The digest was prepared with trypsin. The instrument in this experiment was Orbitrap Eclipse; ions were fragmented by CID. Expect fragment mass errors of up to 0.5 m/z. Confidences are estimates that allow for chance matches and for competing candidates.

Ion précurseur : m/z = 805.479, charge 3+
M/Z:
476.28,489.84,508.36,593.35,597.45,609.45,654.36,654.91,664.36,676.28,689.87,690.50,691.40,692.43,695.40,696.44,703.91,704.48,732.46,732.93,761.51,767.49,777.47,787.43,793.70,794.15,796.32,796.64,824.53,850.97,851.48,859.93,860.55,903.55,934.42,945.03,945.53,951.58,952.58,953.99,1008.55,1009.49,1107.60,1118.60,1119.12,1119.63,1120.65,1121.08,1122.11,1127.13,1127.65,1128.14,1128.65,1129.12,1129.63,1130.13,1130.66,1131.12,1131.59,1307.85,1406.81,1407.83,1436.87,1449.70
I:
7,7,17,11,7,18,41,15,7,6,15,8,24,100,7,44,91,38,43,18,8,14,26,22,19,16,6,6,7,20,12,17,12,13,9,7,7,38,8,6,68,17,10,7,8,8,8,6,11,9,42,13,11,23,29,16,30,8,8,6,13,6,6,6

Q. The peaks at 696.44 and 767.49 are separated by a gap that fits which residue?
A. The gap equals 71.05 and corresponds to alanine (A), which has a residue mass of 71.04.

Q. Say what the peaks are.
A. 476.28 y7^2 | 489.84 b3^2 | 508.36 y2 | 597.45 b5^2 | 609.45 y3 | 654.36 b6^2 | 696.44 y4 | 703.91 b7^2 | 732.46 b8^2 | 767.49 y5 | 824.53 b10^2 | 851.48 b11-17^2 or b11-18^2 | 859.93 b11^2 | 903.55 b12^2 | 945.03 b13-18^2 | 951.58 y7 | 952.58 y7 isotope | 953.99 b13^2 | 1008.55 y8 | 1009.49 y8 isotope | 1107.60 y9 | 1307.85 b6 | 1406.81 b7 | 1407.83 b7 isotope | 1436.87 y12

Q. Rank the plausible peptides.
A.
1. [TMTpro]-K[TMTpro]LQTNNVGPSASTGK[TMTpro], probability 99%

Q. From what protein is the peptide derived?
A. Ferric iron ABC transporter, iron-binding protein (KY5_2996c, A0A291Q9A5), residues 209 to 223.

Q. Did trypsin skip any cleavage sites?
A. 1 altogether: after K1.